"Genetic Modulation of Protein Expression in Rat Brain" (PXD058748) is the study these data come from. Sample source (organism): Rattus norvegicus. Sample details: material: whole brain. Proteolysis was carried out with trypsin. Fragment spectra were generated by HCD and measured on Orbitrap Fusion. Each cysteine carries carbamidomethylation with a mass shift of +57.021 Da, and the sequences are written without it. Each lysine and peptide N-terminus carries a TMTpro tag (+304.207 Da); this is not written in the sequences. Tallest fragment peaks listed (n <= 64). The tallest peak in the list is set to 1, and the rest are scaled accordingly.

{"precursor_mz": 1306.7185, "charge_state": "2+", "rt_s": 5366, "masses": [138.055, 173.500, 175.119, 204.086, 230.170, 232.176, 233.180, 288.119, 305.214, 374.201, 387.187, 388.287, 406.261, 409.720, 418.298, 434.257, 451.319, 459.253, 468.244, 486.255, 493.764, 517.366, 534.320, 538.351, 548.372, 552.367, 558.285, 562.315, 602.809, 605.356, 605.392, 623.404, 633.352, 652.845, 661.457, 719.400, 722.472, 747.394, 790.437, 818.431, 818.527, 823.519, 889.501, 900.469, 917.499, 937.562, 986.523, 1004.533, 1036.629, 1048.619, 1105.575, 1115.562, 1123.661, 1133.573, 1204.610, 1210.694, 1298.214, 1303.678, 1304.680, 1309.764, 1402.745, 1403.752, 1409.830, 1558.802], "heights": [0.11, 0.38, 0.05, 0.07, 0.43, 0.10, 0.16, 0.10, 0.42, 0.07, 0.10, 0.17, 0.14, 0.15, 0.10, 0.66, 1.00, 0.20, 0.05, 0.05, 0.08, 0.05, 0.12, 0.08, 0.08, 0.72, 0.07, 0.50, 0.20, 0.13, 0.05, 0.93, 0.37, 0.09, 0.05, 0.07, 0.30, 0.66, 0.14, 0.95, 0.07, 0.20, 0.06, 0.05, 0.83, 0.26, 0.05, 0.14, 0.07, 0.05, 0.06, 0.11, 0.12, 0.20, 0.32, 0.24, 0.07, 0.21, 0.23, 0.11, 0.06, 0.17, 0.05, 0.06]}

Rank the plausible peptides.
* EQANAVSEAVVSSVNTVATK, confident

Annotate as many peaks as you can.
451.319 y1; 552.367 y2; 623.404 y3; 722.472 y4; 823.519 y5; 937.562 y6; 1036.629 y7; 1123.661 y8; 1210.694 y9; 1309.764 y10; 434.257 b1; 562.315 b2; 633.352 b3; 747.394 b4; 818.431 b5; 917.499 b6; 1004.533 b7; 1133.573 b8; 1204.610 b9; 1303.678 b10; 1402.745 b11; 605.392 y3-H2O; 889.501 y15-NH3^2+; 900.469 b6-NH3; 986.523 b7-H2O; 1115.562 b8-H2O; 1558.802 b13-H2O; 406.261 a1; 534.320 a2; 605.356 a3; 719.400 a4; 790.437 a5; 1105.575 a8; 1298.214 p-NH3^2+; 288.119 int(SEA); 387.187 int(AVSE); 305.214 whole tag; 1304.680 b10 M+1

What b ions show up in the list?
b1, b2, b3, b4, b5, b6, b7, b8, b9, b10 and b11.

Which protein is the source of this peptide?
Gamma-synuclein (Sncg, Q63544), residues 61 to 80.

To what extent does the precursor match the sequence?
Since the calculated m/z is 1306.7230, the error works out to -3.4 ppm.

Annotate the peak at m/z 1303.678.
Assignment for m/z 1303.678: b10, i.e. the first 10 residues (EQANAVSEAV), charge 1+.